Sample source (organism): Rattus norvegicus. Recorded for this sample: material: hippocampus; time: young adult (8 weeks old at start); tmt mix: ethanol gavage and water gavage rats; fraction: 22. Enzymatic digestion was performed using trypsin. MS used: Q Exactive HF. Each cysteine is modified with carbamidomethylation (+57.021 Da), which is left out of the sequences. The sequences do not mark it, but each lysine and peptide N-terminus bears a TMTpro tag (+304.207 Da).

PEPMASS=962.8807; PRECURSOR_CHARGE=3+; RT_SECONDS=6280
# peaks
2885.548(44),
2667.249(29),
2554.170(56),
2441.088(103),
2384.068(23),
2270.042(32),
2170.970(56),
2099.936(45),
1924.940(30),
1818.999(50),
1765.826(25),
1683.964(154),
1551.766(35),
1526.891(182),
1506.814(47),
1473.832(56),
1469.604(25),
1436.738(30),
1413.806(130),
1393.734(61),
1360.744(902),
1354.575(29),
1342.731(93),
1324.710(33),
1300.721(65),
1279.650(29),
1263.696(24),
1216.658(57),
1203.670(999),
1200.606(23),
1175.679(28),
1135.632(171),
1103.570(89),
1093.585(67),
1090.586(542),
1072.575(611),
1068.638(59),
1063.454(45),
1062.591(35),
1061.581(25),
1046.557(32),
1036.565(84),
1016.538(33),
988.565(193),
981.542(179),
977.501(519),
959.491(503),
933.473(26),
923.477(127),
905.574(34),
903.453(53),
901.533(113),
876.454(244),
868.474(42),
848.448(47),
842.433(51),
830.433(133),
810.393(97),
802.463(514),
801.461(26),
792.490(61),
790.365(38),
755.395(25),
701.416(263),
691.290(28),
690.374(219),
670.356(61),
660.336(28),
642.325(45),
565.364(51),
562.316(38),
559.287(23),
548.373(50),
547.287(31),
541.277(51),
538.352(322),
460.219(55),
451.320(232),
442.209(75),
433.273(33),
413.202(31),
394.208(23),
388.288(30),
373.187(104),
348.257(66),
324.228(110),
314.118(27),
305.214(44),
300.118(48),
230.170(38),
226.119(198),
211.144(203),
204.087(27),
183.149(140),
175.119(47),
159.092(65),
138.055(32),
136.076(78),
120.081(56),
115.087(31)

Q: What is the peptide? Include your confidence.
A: QEGAWTILPLLPQFSVTYSK, probability 0.99

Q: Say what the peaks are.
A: y_1 (451.320); y_2 (538.352); y_3 (701.416); y_4 (802.463); y_5 (901.533); y_6 (988.565); y_7 (1135.632); y_8 (1263.696); y_9 (1360.744); y_10 (1473.832); y_12 (1683.964); b_1 (433.273); b_2 (562.316); b_4 (690.374); b_5 (876.454); b_6 (977.501); b_7 (1090.586); b_8 (1203.670); b_9 (1300.721); b_10 (1413.806); b_11 (1526.891); y_9-H2O (1342.731); b_6-H2O (959.491); b_7-H2O (1072.575); a_7 (1062.591); a_8 (1175.679); int(LP-CO) (183.149); int(LP) (211.144); int(PQ) (226.119); int(ILP) (324.228); int(PQF) (373.187); int(PQFS) (460.219); int(PQFSV) (559.287); int(PQFSVT) (660.336); F immonium (120.081); Y immonium (136.076); W immonium (159.092); cleaved tag (305.214)